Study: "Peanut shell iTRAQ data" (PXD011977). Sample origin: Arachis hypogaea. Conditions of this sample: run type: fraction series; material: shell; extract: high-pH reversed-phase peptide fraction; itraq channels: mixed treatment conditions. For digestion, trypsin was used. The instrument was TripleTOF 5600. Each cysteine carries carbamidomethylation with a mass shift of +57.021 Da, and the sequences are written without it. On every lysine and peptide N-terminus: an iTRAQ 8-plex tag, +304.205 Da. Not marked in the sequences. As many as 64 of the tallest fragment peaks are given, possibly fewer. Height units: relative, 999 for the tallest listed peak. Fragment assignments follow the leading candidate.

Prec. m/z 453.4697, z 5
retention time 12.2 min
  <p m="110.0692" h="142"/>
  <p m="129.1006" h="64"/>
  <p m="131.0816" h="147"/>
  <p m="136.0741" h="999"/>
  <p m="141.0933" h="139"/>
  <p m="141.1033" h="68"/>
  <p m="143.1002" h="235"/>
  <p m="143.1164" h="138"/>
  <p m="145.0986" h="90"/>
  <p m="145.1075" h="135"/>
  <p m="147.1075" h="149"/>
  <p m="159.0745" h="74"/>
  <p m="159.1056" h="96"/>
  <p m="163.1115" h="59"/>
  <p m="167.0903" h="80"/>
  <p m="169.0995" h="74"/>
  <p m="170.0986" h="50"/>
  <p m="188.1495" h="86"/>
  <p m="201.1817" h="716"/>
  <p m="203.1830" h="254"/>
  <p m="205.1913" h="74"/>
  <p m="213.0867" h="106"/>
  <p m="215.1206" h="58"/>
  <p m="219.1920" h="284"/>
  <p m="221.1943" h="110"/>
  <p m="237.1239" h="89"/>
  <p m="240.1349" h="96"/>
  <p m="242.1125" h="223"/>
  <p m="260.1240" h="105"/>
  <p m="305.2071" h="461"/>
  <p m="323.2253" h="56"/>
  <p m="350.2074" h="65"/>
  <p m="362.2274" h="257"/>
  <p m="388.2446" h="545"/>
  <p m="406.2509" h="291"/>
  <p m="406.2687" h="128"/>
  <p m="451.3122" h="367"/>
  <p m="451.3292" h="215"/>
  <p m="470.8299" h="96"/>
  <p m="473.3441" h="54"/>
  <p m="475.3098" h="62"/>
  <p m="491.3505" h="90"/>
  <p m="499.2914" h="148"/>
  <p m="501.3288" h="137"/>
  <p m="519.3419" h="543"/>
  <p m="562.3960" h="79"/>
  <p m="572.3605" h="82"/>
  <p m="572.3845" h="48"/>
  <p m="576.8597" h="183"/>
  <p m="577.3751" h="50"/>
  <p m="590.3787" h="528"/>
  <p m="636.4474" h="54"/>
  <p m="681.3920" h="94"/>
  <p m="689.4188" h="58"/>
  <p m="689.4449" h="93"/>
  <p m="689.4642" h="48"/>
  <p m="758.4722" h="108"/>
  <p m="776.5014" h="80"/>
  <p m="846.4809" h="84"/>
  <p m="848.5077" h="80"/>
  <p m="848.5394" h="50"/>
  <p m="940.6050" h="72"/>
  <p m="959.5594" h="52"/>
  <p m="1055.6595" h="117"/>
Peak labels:
  451.3122 y1
  1055.6595 y4
  576.8597 y5^2
  519.3419 b2
  590.3787 b3
  689.4449 b4
  501.3288 b2-H2O
  572.3605 b3-H2O
  758.4722 b5-H2O
  491.3505 a2
  242.1125 internal SAT-H2O
  260.1240 internal SAT
  136.0741 Imm-Y
Match: TLAVSATYPDGKK - 99%
Monoisotopic mass: 2262.3352 Da
Intensity explained: 34%
Cleavages seen: 6 of 12
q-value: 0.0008
Protein's organism: Arachis hypogaea
Measured neutral mass: 2262.312 Da
Residues whose order the peaks leave open: T1-L2, S5-Y8, D10-K12